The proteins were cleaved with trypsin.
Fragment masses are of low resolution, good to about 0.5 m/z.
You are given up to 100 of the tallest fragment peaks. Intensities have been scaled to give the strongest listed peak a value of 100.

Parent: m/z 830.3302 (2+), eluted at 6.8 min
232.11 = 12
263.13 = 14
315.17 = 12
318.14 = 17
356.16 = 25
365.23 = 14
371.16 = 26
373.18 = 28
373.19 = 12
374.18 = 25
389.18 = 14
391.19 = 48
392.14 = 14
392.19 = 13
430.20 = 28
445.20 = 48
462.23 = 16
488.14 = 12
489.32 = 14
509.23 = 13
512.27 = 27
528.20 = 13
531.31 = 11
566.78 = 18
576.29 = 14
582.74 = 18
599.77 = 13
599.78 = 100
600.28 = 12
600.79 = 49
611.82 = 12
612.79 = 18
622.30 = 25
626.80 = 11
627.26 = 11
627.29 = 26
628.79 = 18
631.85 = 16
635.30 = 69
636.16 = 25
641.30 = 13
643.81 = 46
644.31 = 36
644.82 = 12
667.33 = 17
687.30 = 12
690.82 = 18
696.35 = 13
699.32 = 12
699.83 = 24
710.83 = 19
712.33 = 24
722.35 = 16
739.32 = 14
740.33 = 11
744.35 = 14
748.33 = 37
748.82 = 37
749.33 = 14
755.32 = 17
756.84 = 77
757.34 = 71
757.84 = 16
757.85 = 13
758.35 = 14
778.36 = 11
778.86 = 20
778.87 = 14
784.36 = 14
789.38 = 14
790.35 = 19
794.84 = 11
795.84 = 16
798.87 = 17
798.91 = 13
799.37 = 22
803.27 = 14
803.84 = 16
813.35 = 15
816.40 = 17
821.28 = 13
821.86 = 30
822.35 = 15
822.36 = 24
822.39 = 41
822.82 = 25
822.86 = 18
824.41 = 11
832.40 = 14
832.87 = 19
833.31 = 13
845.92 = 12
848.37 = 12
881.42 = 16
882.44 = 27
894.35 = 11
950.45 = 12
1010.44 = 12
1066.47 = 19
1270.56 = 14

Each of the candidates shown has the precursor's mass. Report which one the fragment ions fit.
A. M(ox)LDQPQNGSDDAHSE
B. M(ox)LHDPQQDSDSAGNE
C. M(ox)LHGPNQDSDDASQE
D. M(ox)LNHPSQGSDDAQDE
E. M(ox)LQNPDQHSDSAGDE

D
The b and y ions that match come to 3 for A, 4 for B, 3 for C, 13 for D and 9 for E.

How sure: 0.98
Labelled peaks: 263.13 -> y2; 373.18 -> y3-H2O; 391.19 -> y3; 392.14 -> y3 isotope; 445.20 -> y4-NH3; 462.23 -> y4; 512.27 -> b4; 599.78 -> b11++; 635.30 -> b12++; 696.35 -> b6; 756.84 -> y14++ or b14++; 821.28 -> p-H2O++; 824.41 -> b7; 881.42 -> b8; 950.45 -> b9-H2O; 1066.47 -> b10-NH3